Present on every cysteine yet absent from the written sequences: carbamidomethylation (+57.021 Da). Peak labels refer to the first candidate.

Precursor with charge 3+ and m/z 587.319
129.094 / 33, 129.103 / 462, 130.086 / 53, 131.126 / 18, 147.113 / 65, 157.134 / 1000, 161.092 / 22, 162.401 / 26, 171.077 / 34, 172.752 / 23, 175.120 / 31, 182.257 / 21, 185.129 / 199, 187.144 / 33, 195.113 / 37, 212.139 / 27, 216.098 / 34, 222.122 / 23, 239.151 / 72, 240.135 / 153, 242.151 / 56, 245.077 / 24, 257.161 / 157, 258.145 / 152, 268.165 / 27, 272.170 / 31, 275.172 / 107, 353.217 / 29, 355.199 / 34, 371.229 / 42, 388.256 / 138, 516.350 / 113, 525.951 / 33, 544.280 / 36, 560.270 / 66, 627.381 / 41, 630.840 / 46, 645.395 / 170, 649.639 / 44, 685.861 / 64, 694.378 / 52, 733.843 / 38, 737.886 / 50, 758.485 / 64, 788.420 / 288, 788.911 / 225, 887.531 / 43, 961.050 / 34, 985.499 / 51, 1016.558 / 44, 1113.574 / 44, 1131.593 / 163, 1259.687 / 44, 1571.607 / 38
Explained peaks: 147.11 -> y1 +K, 275.17 -> y2 +Q, 388.26 -> y3 +L, 516.35 -> y4 +K, 645.40 -> y5 +E, 758.49 -> y6 +I, 887.53 -> y7 +E, 1016.56 -> y8 +E, 1131.59 -> y9 +D, 1259.69 -> y10 +K, 694.38 -> y11 2+ +Q, 737.89 -> y12 2+ +S, 788.42 -> y13 2+ +T, 525.95 -> y13 3+, 185.13 -> b2 +AI, 129.10 -> y1-H2O, 130.09 -> y1-NH3, 257.16 -> y2-H2O, 258.15 -> y2-NH3, 371.23 -> y3-NH3, 627.38 -> y5-H2O, 1113.57 -> y9-H2O, 685.86 -> y11-NH3 2+, 268.17 -> b3-H2O, 355.20 -> b4-H2O, 157.13 -> a2, 216.10 -> int. SQ, 242.15 -> int. LQ, 245.08 -> int. DE
Peptide: AITSQKDEEIEKLQK
Confidence: 0.99
Alternative assignments: n/a
Theoretical neutral mass: 1758.9363 Da | Matched intensity: 76% | Precursor neutral mass: 1758.935 Da | Order taken from the database: A1-I2

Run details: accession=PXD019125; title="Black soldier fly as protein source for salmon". The sample was sourced from Salmo salar. The study tested how diets with graded levels of black soldier fly larvae meal or paste, replacing part of the protein of a fishmeal and plant protein control diet, affect gut health, immune response and the skin mucus proteome of pre-smolt Atlantic salmon. Seven diets (two controls, three larvae meal levels, two larvae paste levels) were fed to triplicate tanks for seven weeks, and skin mucus from three fish per diet was analysed by label-free proteomics. Sample details: material: skin mucus; time: 7 weeks of feeding. The protease used was trypsin. Mass spectrometer Q Exactive, fragmentation HCD.